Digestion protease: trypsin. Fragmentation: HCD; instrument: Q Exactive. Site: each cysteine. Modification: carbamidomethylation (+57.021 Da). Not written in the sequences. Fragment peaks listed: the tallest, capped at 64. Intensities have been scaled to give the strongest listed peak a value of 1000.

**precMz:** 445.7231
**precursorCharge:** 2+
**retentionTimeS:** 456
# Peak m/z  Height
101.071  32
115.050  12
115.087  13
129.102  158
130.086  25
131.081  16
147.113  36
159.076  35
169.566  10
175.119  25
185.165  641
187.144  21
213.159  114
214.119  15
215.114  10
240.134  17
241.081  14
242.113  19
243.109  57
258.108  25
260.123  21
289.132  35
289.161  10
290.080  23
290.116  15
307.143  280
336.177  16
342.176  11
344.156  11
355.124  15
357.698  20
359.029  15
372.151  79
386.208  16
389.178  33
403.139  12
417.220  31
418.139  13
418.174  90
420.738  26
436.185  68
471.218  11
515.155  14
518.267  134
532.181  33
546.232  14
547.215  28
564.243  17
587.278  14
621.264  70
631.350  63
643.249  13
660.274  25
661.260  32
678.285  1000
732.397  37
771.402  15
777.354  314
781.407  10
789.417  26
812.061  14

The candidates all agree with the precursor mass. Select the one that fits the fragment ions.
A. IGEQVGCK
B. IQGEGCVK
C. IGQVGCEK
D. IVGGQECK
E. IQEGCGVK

D, which is IVGGQECK.

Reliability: 99%
Assigned peaks: 147.113: y1; 307.143: y2; 436.185: y3; 564.243: y4; 621.264: y5; 678.285: y6; 777.354: y7; 389.178: y7^2; 213.159: b2; 129.102: y1-H2O; 130.086: y1-NH3; 289.132: y2-H2O; 290.116: y2-NH3; 418.174: y3-H2O; 546.232: y4-H2O; 547.215: y4-NH3; 660.274: y6-H2O; 661.260: y6-NH3; 185.165: a2; 115.050: int. GG; 214.119: int. VGG; 243.109: int. GGQ; 258.108: int. QE; 290.080: int. EC; 342.176: int. VGGQ; 372.151: int. GGQE; 418.139: int. QEC; 101.071: immonium Q
Probably mixed in: TGTLTQNR, charge 2, m/z 445.74; its peaks: 159.076: b2; 175.119: y1; 260.123: b3; 289.161: y2; 417.220: y3; 518.267: y4; 631.350: y5; 732.397: y6; 789.417: y7